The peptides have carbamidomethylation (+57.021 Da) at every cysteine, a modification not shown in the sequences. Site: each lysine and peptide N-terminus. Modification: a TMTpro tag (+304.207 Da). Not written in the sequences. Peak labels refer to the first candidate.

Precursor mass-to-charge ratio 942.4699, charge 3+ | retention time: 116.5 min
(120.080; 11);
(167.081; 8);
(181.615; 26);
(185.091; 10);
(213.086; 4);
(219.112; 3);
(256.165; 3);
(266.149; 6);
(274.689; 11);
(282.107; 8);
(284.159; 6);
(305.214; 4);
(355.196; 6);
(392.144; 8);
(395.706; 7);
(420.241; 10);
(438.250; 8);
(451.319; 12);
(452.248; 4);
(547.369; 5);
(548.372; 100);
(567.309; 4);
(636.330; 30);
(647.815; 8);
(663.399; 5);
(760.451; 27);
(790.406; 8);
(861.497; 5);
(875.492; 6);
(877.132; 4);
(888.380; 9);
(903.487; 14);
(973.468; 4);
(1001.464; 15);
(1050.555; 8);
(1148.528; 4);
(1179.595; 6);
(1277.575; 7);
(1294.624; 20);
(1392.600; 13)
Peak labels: 451.319 [y1 +K]; 548.372 [y2 +P]; 274.689 [y2^2]; 663.399 [y3 +D]; 760.451 [y4 +P]; 861.497 [y5 +T]; 420.241 [b1 +D]; 567.309 [b2 +F]; 888.380 [b5 +S(+79.97)PG]; 1001.464 [b6 +L]; 1148.528 [b7 +F]; 1277.575 [b8 +E]; 1392.600 [b9 +D]; 636.330 [b3-98]; 790.406 [b5-98]; 903.487 [b6-98]; 1050.555 [b7-98]; 1179.595 [b8-98]; 1294.624 [b9-98]; 973.468 [a6]; 167.081 [int PS-18]; 185.091 [int PS]; 213.086 [int DP]; 219.112 [int AF]; 266.149 [int PSV-18]; 284.159 [int PSV]; 355.196 [int PSVA]; 392.144 [int FED]; 120.080 [imm(F)]; 305.214 [tag ion]
Proposed peptides:
- DFS(+79.97)PGLFEDPSVAFATPDPK, probability 99%
Modifications: phosphorylation on S3; Molecular formula: C115[13C]14H192N23[15N]4O41P; Matched intensity: 83%; Backbone bonds with an ion: 12 of 19; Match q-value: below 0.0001; Protein: Retinoic acid-induced protein 1 (RAI1, Q7Z5J4); Organism: Homo sapiens

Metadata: The sample comes from Homo sapiens. The study asks how inhibition of Aurora kinase B with barasertib changes protein phosphorylation in wild-type and Cdh1 mutant RPE1 cells. Conditions were multiplexed with TMT16 labelling, and phosphopeptides were enriched and analysed; both runs hold the pooled labelled mix. Sample details: strain: RPE1; material: cells; tmt mix: wild type and Cdh1 mutant, barasertib and untreated. Cleaved with trypsin. The instrument was Orbitrap Eclipse, and the fragmentation method was HCD.